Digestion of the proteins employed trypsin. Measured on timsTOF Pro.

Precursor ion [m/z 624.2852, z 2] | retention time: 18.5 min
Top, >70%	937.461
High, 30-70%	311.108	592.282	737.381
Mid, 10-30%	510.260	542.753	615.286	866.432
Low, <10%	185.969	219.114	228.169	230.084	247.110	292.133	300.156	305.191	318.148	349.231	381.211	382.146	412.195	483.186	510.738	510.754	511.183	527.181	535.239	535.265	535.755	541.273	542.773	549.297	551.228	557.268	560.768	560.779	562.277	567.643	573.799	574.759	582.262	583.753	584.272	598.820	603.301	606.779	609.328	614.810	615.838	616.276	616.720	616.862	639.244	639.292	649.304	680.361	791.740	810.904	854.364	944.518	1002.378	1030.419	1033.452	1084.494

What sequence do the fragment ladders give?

Precursor (2+) at m/z 624.2852: neutral mass 1246.556 Da.

With water plus a proton (19.018) as the starting point, the y ladder from the C-terminus reads:
y(n) 381.211: +362.193 = an unassigned stretch
y(n) 510.260: +129.049 = E
y(n) 609.328: +99.068 = V
y(n) 680.361: +71.033 = A
y(n) 737.381: +57.020 = G
y(n) 866.432: +129.051 = possibly E
y(n) 937.461: +71.029 = A
y(n) 1084.494: +147.033 = M(+15.99)
Last y ion to whole peptide (MH+): 163.07 = Y

Stepping through the b ions from the N-terminus, beginning from a proton (1.007):
b2 311.108: +310.101 = a gap that may be M(+15.99) + Y (this step gives no order)
b3 382.146: +71.038 = A
b4 511.183: +129.037 = possibly E
b(n) 639.244: +128.061 = a gap that may be Q, or A + G (this step gives no order)
b(n) 1030.419: +391.175 = an unassigned stretch
From the end of the b ladder to the whole peptide (MH+, less water): 199.13 = a gap that may be A + K (this step gives no order)

Joining the ladders at b 1030.419 and y 381.211: 163.06 = Y

That gives YM(ox)A(129.037 Da)GAVEY(199.13 Da); these steps do not settle the rest.

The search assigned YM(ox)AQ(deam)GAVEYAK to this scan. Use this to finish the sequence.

129.037 = Q(deam) (calculated 129.043)
199.13 = AK (calculated 199.132)
Calculated mass 1246.554 Da; observed 1246.556 Da.

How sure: very strong, 99%
Identified fragments: 247.110 (b2-CH4SO+) | 300.156 (AVE internal) | 311.108 (b2+) | 381.211 (y3+) | 382.146 (b3+) | 510.260 (y4+) | 510.754 (y10-CH4SO++) | 511.183 (b4+) | 542.753 (y10++) | 592.282 (precursor-CH4SO++) | 609.328 (y5+) | 615.286 (precursor-H2O++) | 639.244 (b6+) | 680.361 (y6+) | 737.381 (y7+) | 866.432 (y8+) | 937.461 (y9+) | 1030.419 (b9+) | 1084.494 (y10+)